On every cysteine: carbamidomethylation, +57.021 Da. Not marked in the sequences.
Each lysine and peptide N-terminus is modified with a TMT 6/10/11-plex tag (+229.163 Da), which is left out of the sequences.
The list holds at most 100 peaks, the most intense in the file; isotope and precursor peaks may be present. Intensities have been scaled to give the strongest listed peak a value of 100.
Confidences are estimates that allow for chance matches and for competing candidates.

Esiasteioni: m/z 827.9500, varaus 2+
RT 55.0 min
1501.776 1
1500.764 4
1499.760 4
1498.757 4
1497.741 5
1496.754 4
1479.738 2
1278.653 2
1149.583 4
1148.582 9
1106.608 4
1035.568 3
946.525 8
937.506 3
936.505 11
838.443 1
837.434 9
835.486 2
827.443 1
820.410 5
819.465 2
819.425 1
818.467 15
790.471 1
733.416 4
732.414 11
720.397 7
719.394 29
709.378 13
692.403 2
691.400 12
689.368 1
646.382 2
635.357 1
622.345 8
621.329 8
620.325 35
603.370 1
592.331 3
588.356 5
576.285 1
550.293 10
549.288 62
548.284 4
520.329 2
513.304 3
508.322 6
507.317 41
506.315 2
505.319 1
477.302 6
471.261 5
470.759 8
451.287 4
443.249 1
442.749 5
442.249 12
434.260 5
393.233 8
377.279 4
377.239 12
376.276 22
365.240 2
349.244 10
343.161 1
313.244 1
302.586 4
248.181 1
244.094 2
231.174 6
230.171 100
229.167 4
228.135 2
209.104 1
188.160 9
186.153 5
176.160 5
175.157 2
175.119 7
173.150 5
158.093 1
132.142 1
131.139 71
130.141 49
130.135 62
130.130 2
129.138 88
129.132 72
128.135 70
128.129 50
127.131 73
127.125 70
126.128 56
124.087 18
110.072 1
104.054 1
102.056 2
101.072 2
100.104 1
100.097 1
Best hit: FGDAVVQSDMK (confidence 99%)
Calculated monoisotopic mass: 1653.8802 Da
Precursor error: +3.2 ppm
Bonds covered: 10 of 10
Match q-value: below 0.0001
Precursor neutral mass: 1653.885 Da
Peak assignments:
* 376.276 = y1
* 507.317 = y2
* 622.345 = y3
* 709.378 = y4
* 837.434 = y5
* 936.505 = y6
* 1035.568 = y7
* 1106.608 = y8
* 1278.653 = y10
* 377.239 = b1
* 434.260 = b2
* 549.288 = b3
* 620.325 = b4
* 719.394 = b5
* 818.467 = b6
* 946.525 = b7
* 1148.582 = b9
* 820.410 = y5-NH3
* 349.244 = a1
* 592.331 = a4
* 691.400 = a5
* 790.471 = a6
* 228.135 = internal VQ
* 244.094 = internal GDA
* 343.161 = internal GDAV
* 101.072 = imm Q
* 104.054 = imm M
* 230.171 = cleaved tag
* 126.128 = reporter ion
* 127.125 = reporter ion
* 127.131 = reporter ion
* 128.129 = reporter ion
* 128.135 = reporter ion
* 129.132 = reporter ion
* 129.138 = reporter ion
* 130.130 = reporter ion
* 130.135 = reporter ion
* 130.141 = reporter ion
* 131.139 = reporter ion
* 132.142 = reporter ion isotope
* 231.174 = cleaved tag isotope
* 377.279 = y1 isotope
* 508.322 = y2 isotope
* 550.293 = b3 isotope
* 621.329 = b4 isotope
* 692.403 = a5 isotope
* 720.397 = b5 isotope
* 819.465 = b6 isotope
* 838.443 = y5 isotope
* 937.506 = y6 isotope
* 1149.583 = b9 isotope

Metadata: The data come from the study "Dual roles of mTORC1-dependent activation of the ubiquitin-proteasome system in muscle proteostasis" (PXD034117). Organism of origin: Mus musculus. Cleaved with trypsin. Tandem mass spectra were obtained on Q Exactive HF.